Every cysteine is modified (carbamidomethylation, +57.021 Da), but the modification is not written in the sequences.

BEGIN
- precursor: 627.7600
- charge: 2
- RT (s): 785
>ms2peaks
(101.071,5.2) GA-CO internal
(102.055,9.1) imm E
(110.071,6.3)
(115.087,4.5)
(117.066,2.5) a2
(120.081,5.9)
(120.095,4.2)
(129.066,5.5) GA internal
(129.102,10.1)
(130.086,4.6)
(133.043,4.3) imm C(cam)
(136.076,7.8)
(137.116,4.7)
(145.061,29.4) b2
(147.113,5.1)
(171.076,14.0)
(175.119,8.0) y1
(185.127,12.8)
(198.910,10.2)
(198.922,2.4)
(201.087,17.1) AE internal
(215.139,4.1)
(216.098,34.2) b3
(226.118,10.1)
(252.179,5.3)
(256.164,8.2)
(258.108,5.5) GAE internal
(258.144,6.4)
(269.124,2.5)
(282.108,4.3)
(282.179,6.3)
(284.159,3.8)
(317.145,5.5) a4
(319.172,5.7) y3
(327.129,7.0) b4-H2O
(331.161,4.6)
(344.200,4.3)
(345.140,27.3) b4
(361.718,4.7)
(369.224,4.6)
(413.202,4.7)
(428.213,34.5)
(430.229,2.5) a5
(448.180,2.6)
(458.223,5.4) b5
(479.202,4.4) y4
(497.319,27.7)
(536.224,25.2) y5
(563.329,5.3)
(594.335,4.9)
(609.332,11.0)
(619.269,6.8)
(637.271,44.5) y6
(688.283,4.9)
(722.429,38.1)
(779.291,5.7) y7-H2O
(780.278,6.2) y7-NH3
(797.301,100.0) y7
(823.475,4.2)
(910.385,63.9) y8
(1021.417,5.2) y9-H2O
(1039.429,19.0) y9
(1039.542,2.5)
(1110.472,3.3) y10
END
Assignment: SGAELCTGCGSR (0.90)
Calculated monoisotopic mass: 1253.5129 Da
Precursor error: -5.9 ppm
Bond coverage: 9 of 11
Precursor neutral mass: 1253.505 Da
Order not shown by the fragments: S1-G2, G10-S11

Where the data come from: Material from Homo sapiens was analysed. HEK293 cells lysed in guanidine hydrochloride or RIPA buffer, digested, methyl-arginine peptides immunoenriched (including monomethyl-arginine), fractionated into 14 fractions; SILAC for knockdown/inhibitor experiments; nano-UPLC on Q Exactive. Sample conditions: strain: HEK293; material: cells; extract: total proteome; method: SILAC labelling; fraction: 09. Peptides were produced with trypsin as the protease. Fragmentation method: HCD.